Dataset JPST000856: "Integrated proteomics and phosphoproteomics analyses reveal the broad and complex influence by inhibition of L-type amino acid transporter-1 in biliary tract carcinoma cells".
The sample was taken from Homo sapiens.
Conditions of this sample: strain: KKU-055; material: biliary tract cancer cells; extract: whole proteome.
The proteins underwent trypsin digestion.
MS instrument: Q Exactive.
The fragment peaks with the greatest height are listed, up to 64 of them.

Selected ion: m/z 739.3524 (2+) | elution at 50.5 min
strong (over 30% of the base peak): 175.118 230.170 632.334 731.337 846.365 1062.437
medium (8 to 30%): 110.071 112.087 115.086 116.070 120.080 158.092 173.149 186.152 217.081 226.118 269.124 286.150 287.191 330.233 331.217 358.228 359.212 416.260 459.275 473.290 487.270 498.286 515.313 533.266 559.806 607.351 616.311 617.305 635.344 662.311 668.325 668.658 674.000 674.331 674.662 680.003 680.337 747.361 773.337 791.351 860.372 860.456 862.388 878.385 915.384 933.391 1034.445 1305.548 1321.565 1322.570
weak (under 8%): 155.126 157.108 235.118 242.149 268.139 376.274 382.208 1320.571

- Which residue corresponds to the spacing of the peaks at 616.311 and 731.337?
  Difference 115.026, in line with aspartate (D) (residue mass 115.027).

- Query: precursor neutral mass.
  From (m/z − 1.00728) × 2 we get 1476.690 Da.

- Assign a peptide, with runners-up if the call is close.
  [TMT6plex]-GAEEDDSELQR, 99%

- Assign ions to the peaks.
  Imm-R-NH3 112.087
y1-H2O+ 157.108
y1-NH3+ 158.092
y1+ 175.118
internal SE 217.081
tag ion 230.170
internal LQ 242.149
y2-NH3+ 286.150
b1+ 287.191
a2+ 330.233
b2+ 358.228
y3+ 416.260
a3+ 459.275
b3+ 487.270
b4+ 616.311
y5+ 632.334
b5+ 731.337
y6+ 747.361
b6+ 846.365
y7+ 862.388
b7-H2O+ 915.384
b7+ 933.391
a8+ 1034.445
b8+ 1062.437

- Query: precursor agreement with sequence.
  With a calculated m/z of 739.3520, the error comes to +0.5 ppm.

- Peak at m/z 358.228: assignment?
  The peak at m/z 358.228 is b2+: the first 2 residues (GA), charge 1+.